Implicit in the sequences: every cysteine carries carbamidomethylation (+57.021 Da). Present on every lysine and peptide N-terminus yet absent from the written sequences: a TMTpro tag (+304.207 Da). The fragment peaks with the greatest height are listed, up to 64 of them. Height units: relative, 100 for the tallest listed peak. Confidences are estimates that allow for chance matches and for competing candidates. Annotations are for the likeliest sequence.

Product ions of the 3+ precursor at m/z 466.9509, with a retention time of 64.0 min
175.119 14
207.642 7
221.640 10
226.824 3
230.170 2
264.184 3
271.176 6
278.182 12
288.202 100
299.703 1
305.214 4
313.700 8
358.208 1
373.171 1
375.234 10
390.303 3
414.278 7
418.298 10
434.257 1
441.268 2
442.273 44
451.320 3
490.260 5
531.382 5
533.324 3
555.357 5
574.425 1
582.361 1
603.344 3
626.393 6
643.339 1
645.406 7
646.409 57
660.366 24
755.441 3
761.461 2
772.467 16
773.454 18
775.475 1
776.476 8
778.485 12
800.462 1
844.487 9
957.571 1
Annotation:
  175.119 y1 +R
  288.202 y2 +L
  375.234 y3 +S
  490.260 y4 +D
  603.344 y5 +I
  660.366 y6 +G
  773.454 y7 +I
  844.487 y8 +A
  957.571 y9 +L
  442.273 b1 +H
  221.640 b1 2+
  555.357 b2 +L
  278.182 b2 2+
  626.393 b3 +A
  313.700 b3 2+
  271.176 y2-NH3
  358.208 y3-NH3
  643.339 y6-NH3
  755.441 y7-H2O
  778.485 b5-H2O
  414.278 a1
  373.171 internal GIDS
  305.214 tag ion
Candidate: HLAIGIDSLR [0.99]
Chemical formula: C56[13C]7H108N16[15N]2O17 | Theoretical neutral mass: 1397.8315 Da | Intensity explained: 69% | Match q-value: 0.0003 | Measured neutral mass: 1397.831 Da | Residues whose order the peaks leave open: none

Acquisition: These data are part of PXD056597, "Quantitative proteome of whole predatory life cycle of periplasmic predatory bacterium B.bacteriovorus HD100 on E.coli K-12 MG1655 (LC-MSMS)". Derived from Bdellovibrio bacteriovorus HD100. Conditions of this sample: strain: HD100 and K-12 MG1655; material: cell pellet; genotype: wild type; medium: Ca/HEPES buffer. Digestion protease: trypsin. Source instrument: Orbitrap Fusion Lumos.